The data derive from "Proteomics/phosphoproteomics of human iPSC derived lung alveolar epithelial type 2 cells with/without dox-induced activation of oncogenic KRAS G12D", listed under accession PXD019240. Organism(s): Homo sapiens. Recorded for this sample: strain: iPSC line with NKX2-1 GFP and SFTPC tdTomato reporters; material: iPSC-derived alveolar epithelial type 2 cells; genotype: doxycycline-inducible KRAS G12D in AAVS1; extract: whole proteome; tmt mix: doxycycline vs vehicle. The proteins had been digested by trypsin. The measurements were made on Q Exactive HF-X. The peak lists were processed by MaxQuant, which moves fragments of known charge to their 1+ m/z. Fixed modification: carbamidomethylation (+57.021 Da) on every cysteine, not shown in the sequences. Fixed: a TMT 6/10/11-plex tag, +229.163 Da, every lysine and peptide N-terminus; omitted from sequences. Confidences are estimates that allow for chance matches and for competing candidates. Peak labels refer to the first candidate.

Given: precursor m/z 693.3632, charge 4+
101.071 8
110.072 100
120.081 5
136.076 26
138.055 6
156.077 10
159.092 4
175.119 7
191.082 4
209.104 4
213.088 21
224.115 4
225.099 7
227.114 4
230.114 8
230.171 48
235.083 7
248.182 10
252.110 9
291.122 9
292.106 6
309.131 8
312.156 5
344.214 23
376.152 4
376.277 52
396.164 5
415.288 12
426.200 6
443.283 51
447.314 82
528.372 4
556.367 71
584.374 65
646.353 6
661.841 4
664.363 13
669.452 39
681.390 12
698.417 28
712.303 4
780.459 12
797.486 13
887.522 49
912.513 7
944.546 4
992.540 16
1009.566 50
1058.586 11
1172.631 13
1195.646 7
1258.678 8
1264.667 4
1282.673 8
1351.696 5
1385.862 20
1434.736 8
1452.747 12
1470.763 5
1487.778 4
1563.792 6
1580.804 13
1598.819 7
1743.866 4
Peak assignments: immonium Q at 101.071; immonium H at 110.072; immonium Y at 136.076; immonium W at 159.092; int HA at 209.104; int PD at 213.088; int NH-CO at 224.115; int HS at 225.099; int TQ at 230.114; intact tag at 230.171; int NH at 252.110; int GNH at 309.131; int PDV at 312.156; b1 at 344.214; int YPD at 376.152; y1 at 376.277; int GNHS at 396.164; a2 at 415.288; int PDVN at 426.200; b2 at 443.283; y2 at 447.314; a3 at 528.372; b3 at 556.367; y3 at 584.374; b4 at 669.452; y4-NH3 at 681.390; y4 at 698.417; y5-NH3 at 780.459; y5 at 797.486; b5 at 887.522; y6 at 912.513; b6 at 944.546; y7-NH3 at 992.540; y7 at 1009.566; b7 at 1058.586; y8 at 1172.631; b8 at 1195.646; b9-H2O at 1264.667; b9 at 1282.673; b10-H2O at 1351.696; b11-H2O at 1452.747; b11 at 1470.763; b12-H2O at 1580.804; b12 at 1598.819; b13-H2O at 1743.866
Putative IDs:
1) NVIIW(+31.99)GNHSSTQYPDVNHAK 90%
PTMs: dioxidation on W5; Formula: C117[13C]8H190N32[15N]2O37; Mass error: -0.1 ppm; Backbone bonds with an ion: 18 of 19; From protein: Malate dehydrogenase, cytoplasmic (MDH1, P40925); Location: 180-199; Order taken from the database: S10-T11